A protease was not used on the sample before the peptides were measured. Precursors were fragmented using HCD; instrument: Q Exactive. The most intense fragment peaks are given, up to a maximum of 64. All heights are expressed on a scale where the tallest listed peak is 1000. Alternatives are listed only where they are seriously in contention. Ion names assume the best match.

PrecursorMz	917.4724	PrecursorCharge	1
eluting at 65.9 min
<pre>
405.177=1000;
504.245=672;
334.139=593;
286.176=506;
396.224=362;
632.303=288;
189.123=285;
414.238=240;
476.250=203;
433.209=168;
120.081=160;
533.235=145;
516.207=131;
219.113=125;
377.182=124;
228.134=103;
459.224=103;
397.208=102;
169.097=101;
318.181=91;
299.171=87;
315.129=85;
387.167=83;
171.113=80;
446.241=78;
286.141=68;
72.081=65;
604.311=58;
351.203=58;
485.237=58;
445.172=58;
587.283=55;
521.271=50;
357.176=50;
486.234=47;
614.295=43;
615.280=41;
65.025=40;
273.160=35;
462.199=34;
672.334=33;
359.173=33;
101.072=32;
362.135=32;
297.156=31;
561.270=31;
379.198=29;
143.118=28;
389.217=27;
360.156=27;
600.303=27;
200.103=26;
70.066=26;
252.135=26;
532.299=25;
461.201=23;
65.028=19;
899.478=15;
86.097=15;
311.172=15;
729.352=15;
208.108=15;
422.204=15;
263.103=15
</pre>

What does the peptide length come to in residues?
The peptide is 9 residues long.

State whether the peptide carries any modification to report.
No, none.

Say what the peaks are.
189.12 is y2 +AV, 286.18 is y3 +P, 414.24 is y4 +Q, 334.14 is b3 +ADF, 405.18 is b4 +A, 504.25 is b5 +V, 632.30 is b6 +Q, 729.35 is b7 +P, 171.11 is y2-H2O, 396.22 is y4-H2O, 397.21 is y4-NH3, 387.17 is b4-H2O, 486.23 is b5-H2O, 614.30 is b6-H2O, 615.28 is b6-NH3, 377.18 is a4, 476.25 is a5, 604.31 is a6, 169.10 is int PA, 219.11 is int FA, 228.13 is int VQ, 263.10 is int DF, 297.16 is int QPA, 299.17 is int AVQ, 318.18 is int FAV, 433.21 is int DFAV, 446.24 is int FAVQ, 70.07 is imm(P), 72.08 is imm(V), 101.07 is imm(Q), 120.08 is imm(F)

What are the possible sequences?
ADFAVQPAV
Posterior probability: 98%

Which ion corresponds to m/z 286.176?
The peak at m/z 286.176 is assigned to y3, which represents the last 3 residues (PAV), charge 1+.

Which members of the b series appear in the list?
b3, b4, b5, b6 and b7.